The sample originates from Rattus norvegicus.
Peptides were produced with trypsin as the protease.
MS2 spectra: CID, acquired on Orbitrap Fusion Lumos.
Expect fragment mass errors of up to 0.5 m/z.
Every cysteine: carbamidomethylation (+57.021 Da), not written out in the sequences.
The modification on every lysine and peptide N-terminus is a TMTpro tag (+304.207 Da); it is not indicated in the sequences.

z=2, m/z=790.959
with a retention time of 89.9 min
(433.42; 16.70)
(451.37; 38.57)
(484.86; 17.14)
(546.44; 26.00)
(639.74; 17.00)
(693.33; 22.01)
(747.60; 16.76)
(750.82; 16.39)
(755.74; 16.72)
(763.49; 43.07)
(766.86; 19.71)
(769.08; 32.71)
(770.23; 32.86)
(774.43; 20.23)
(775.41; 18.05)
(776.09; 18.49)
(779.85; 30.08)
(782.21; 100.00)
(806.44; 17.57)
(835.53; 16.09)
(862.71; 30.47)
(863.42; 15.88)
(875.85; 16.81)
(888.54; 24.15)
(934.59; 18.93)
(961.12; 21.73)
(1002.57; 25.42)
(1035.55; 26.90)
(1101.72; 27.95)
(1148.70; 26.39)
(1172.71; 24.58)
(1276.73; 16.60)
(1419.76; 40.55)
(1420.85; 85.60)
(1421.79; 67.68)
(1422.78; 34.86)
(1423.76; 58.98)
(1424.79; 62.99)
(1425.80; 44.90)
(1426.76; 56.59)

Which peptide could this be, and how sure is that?
GALTQLNVAFSR
P(correct): 0.99
Also possible: -

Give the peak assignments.
782.21 precursor-H2O++
1101.72 b8
1035.55 y9
1148.70 y10
546.44 b3
1002.57 b7
1172.71 b9
888.54 b6
693.33 y6
934.59 y8
806.44 y7
433.42 b2

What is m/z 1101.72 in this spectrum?
The peak at m/z 1101.72 is b8: the first 8 residues (GALTQLNV), charge 1+.

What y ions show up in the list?
y6, y7, y8, y9 and y10.